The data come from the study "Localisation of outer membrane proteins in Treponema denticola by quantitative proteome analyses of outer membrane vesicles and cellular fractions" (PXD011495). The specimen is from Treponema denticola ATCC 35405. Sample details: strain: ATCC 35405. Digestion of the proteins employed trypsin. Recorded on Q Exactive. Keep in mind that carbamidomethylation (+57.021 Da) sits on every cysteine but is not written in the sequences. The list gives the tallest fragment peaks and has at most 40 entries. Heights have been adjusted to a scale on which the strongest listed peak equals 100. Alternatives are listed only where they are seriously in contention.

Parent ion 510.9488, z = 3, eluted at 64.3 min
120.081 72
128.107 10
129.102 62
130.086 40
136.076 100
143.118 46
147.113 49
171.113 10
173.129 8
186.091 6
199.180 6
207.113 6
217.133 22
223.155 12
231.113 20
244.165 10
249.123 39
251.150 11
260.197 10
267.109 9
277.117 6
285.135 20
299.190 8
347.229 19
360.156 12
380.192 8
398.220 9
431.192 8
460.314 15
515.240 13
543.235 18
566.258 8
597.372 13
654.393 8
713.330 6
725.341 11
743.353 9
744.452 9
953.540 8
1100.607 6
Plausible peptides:
1. GIYPFDALHELKK (90%)
PTMs: none
Precursor error: +0.2 ppm
Backbone bonds with an ion: 5 of 12
Protein: Cytidine deaminase (cdd, Q73LD4)
Location: 124-136
Species: Treponema denticola
Order taken from the database: G1-I2, Y3-P4, D6-L8, H9-K12
Fragment assignments: imm F 120.081 | y1-H2O+ 129.102 | y1-NH3+ 130.086 | imm Y 136.076 | a2+ 143.118 | y1+ 147.113 | b2+ 171.113 | internal LH-CO 223.155 | internal LH 251.150 | internal HE 267.109 | internal PFD 360.156 | internal LHE 380.192 | internal PFDA 431.192 | y5+ 654.393 | y8+ 953.540 | y9+ 1100.607